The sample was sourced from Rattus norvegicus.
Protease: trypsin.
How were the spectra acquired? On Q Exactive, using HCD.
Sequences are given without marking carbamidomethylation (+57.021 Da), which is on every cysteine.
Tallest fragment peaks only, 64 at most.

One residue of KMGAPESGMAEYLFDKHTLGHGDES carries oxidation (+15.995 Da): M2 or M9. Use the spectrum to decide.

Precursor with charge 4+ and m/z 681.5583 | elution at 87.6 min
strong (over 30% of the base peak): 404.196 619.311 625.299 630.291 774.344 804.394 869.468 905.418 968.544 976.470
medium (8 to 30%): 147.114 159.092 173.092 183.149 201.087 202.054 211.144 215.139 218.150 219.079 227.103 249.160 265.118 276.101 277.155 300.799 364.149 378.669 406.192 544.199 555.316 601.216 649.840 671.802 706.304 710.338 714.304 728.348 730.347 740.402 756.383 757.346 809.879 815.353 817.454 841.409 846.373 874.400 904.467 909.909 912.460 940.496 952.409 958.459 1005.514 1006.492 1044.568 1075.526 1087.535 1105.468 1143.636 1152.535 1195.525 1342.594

The peptide is KM(+15.99)GAPESGMAEYLFDKHTLGHGDES; the site is M2. There is a fit between b(4) at 404.196, b(6) at 630.291 and b(8) at 774.344 and M2, and none between b(4) at 404.196, b(6) at 630.291 and b(8) at 774.344 and M9.

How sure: 0.99
Peak labels:
544.20: y(5)
601.22: y(6)
714.30: y(7)
815.35: y(8)
952.41: y(9)
1195.53: y(11)
1342.59: y(12)
671.80: y(12)^2
728.35: y(13)^2
809.88: y(14)^2
874.40: y(15)^2
909.91: y(16)^2
404.20: b(4)
630.29: b(6)
774.34: b(8)
1105.47: b(11)
378.67: b(8)-H2O^2
276.10: internal M(+15.99)GA
364.15: internal AEY